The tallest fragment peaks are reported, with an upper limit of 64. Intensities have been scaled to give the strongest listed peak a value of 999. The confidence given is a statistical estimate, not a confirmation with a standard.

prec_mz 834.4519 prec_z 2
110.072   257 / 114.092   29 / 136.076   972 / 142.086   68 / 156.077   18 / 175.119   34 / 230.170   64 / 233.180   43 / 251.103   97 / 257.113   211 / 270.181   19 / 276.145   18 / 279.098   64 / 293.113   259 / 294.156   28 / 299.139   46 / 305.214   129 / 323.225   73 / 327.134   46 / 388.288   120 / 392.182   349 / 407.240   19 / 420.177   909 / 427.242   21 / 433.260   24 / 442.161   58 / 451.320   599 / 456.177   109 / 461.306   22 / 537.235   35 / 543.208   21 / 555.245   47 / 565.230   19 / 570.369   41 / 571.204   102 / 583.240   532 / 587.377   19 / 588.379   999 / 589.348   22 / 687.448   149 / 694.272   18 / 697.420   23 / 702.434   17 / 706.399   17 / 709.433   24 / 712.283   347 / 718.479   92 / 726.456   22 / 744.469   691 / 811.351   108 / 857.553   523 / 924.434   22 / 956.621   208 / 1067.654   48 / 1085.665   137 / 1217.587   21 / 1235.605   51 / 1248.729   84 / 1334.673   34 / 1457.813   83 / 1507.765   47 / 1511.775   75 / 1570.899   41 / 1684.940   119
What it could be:
#1 [+42.0106]-VDYYEVLGVHK[+304.2071] (almost certain, 99%)
Modified residues: acetylation on the N-terminus and a TMTpro tag on K11 | Elemental formula: C72[13C]7H119N15[15N]2O22 | Monoisotopic mass: 1666.8891 Da | Precursor mass error: +0.1 ppm | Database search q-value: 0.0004 | Protein match: DnaJ homolog subfamily B member 6 isoform X1 (DNAJB6, A0A9F2PLN2) | Species: Python bivittatus | Observed mass: 1666.889 Da
Fragment assignments: y1 +K[+304.2071] (451.320) | y2 +H (588.379) | y3 +V (687.448) | y4 +G (744.469) | y5 +L (857.553) | y6 +V (956.621) | y7 +E (1085.665) | y8 +Y (1248.729) | y9++ +Y (706.399) | b1 +[+42.0106]-V (142.086) | b2 +D (257.113) | b3 +Y (420.177) | b4 +Y (583.240) | b5 +E (712.283) | b6 +V (811.351) | b7 +L (924.434) | b10 +GVH (1217.587) | y2-H2O (570.369) | y4-H2O (726.456) | y7-H2O (1067.654) | b4-H2O (565.230) | b5-H2O (694.272) | a1 (114.092) | a3 (392.182) | a4 (555.245) | DY-CO internal (251.103) | VLG internal (270.181) | DY internal (279.098) | YE internal (293.113) | GVH internal (294.156) | YY-CO internal (299.139) | YY internal (327.134) | LGVH internal (407.240) | DYY internal (442.161) | YYE internal (456.177) | DYYE internal (571.204) | immonium H (110.072) | immonium Y (136.076) | cleaved tag (305.214)

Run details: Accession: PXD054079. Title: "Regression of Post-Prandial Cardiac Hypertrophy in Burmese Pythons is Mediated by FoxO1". The sample was taken from Python bivittatus. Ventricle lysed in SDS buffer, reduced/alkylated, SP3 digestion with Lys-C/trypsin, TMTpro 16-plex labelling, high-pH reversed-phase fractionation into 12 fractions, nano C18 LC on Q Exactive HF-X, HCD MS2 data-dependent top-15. Experimental condition: material: heart ventricle tissue; mixed: pooled feeding timepoints (TMT multiplex). Proteins were digested with trypsin. Spectra were acquired on Q Exactive HF-X. Multiply charged fragments may be listed at their singly charged m/z, since the data were charge-deconvoluted.